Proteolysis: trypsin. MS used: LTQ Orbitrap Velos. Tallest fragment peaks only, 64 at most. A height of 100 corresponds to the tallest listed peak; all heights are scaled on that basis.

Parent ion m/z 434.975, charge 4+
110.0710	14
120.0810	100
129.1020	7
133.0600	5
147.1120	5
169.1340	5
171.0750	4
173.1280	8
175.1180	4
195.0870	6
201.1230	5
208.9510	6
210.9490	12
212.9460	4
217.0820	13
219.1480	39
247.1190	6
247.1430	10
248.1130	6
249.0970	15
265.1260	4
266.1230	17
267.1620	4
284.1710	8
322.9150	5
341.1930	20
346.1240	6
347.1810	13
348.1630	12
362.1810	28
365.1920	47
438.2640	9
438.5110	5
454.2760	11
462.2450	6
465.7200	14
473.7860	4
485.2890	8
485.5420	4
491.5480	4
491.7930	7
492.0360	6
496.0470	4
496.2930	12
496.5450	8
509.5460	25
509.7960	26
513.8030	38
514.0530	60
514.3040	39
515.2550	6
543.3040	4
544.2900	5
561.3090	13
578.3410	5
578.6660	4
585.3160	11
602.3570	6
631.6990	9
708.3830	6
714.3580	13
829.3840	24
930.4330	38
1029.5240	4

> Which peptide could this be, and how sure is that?
QHVPVFVTDEMIGHK
Assignment confidence: firm

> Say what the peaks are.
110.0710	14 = Imm-H
120.0810	100 = Imm-F
129.1020	7 = y1-H2O
133.0600	5 = ?
147.1120	5 = y1
169.1340	5 = ?
171.0750	4 = ?
173.1280	8 = int(VT-CO)
175.1180	4 = ?
195.0870	6 = int(GH)
201.1230	5 = int(VT)
208.9510	6 = ?
210.9490	12 = ?
212.9460	4 = ?
217.0820	13 = int(TD)
219.1480	39 = int(VF-CO)
247.1190	6 = ?
247.1430	10 = int(VF)
248.1130	6 = b2-H2O
249.0970	15 = b2-NH3
265.1260	4 = ?
266.1230	17 = b2
267.1620	4 = ?
284.1710	8 = y2
322.9150	5 = ?
341.1930	20 = y3
346.1240	6 = int(TDE)
347.1810	13 = b3-H2O
348.1630	12 = b3-NH3
362.1810	28 = ?
365.1920	47 = b3
438.2640	9 = ?
438.5110	5 = ?
454.2760	11 = y4
462.2450	6 = b4
465.7200	14 = y8²⁺
473.7860	4 = ?
485.2890	8 = ?
485.5420	4 = ?
491.5480	4 = ?
491.7930	7 = ?
492.0360	6 = ?
496.0470	4 = ?
496.2930	12 = ?
496.5450	8 = ?
509.5460	25 = ?
509.7960	26 = ?
513.8030	38 = ?
514.0530	60 = ?
514.3040	39 = ?
515.2550	6 = y9²⁺
543.3040	4 = b5-H2O
544.2900	5 = b5-NH3
561.3090	13 = b5
578.3410	5 = ?
578.6660	4 = ?
585.3160	11 = y5
602.3570	6 = ?
631.6990	9 = ?
708.3830	6 = b6
714.3580	13 = y6
829.3840	24 = y7
930.4330	38 = y8
1029.5240	4 = ?

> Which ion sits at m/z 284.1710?
Peak m/z 284.1710 -> y2: the last 2 residues (HK), charge 1+.

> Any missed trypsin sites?
Zero missed sites.

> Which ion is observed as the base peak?
The signal at m/z 120.0810 corresponds to Imm-F, namely the immonium ion of phenylalanine.